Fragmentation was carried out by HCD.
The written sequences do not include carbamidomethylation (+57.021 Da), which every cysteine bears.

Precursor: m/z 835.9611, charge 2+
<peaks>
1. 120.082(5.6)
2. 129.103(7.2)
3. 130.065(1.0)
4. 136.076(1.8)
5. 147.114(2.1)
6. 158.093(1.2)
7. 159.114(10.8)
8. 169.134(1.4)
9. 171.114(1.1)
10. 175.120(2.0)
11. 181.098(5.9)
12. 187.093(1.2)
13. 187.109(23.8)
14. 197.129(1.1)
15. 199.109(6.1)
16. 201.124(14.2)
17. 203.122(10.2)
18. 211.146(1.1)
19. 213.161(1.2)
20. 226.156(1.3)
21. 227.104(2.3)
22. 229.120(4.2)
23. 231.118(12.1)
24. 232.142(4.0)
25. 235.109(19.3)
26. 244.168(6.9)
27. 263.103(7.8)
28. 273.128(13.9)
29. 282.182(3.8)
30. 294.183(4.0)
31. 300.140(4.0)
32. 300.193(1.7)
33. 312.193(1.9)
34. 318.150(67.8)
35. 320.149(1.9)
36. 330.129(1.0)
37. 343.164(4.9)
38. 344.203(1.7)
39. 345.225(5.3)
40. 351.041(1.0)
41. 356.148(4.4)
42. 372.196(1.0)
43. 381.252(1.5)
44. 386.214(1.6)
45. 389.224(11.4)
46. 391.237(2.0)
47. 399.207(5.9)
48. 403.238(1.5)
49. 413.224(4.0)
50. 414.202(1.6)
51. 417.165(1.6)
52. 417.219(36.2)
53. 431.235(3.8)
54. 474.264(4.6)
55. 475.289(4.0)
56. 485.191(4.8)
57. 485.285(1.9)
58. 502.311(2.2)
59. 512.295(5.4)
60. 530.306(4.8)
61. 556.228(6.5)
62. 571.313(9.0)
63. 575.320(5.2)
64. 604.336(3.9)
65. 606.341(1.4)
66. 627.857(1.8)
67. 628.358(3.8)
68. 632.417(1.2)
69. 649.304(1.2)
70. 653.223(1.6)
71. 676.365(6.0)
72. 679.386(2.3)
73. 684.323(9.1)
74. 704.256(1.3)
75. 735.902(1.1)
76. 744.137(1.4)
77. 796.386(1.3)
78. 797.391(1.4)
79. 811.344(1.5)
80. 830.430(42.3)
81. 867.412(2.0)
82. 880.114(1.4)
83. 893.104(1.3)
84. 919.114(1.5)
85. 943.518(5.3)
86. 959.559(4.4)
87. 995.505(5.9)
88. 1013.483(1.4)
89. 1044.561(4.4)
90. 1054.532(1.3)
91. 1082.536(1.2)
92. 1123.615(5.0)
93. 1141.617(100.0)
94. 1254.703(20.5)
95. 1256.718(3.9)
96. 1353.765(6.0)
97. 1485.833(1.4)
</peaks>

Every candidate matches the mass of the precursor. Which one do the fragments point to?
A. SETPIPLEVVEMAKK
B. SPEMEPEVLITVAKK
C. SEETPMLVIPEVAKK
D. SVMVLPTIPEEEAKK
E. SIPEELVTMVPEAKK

SVMVLPTIPEEEAKK, choice D. How many b and y ions does each candidate match? 3 for A, 2 for B, 1 for C, 15 for D and 4 for E.

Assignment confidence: almost certain
Marked peaks: 147.11 is y1, 475.29 is y4, 604.34 is y5, 830.43 is y7, 943.52 is y8, 1044.56 is y9, 1141.62 is y10, 571.31 is y10++, 1254.70 is y11, 627.86 is y11++, 1353.77 is y12, 187.11 is b2, 318.15 is b3, 417.22 is b4, 530.31 is b5, 129.10 is y1-H2O, 1123.62 is y10-H2O, 300.14 is b3-H2O, 399.21 is b4-H2O, 512.30 is b5-H2O, 159.11 is a2, 389.22 is a4, 502.31 is a5, 171.11 is internal-PT-CO, 181.10 is internal-PT-H2O, 199.11 is internal-PT, 203.12 is internal-VM-CO, 211.15 is internal-LP, 213.16 is internal-VL, 227.10 is internal-PE, 231.12 is internal-VM, 294.18 is internal-LPT-H2O, 312.19 is internal-LPT, 330.13 is internal-EEA, 344.20 is internal-MVL, 356.15 is internal-PEE, 485.19 is internal-PEEE, 556.23 is internal-PEEEA, 684.32 is internal-PEEEAK